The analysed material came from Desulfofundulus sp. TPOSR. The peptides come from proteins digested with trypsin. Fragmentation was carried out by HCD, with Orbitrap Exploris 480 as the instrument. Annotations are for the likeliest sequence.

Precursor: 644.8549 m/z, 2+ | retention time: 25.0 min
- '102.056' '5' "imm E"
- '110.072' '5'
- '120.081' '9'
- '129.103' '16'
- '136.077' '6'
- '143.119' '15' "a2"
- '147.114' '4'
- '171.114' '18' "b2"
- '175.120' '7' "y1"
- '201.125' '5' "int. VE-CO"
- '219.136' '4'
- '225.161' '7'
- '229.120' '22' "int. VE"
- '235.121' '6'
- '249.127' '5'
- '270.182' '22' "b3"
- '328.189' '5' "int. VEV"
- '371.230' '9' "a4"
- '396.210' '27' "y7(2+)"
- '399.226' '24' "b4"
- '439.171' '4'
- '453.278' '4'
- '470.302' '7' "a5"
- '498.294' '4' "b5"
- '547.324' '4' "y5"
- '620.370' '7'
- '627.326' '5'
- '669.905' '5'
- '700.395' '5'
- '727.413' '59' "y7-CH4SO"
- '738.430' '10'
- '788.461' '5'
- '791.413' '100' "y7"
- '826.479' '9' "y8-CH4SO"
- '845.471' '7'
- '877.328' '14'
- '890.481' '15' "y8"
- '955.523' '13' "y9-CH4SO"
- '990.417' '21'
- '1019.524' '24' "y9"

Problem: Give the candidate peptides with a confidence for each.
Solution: GLVEVPM(ox)GTTLR - 99%

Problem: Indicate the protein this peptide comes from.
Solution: NAD(P)-dependent iron-only hydrogenase diaphorase component flavoprotein (SAMN02745219_01251, A0A1M6EML6, Desulfofundulus thermosubterraneus), residues 364 to 375 (other genes whose proteins hold it: 1).

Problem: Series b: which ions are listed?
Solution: b2, b3, b4 and b5.

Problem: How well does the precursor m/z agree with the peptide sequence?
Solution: +7.4 ppm, based on a calculated m/z of 644.8501.

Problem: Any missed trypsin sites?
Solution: No missed cleavages.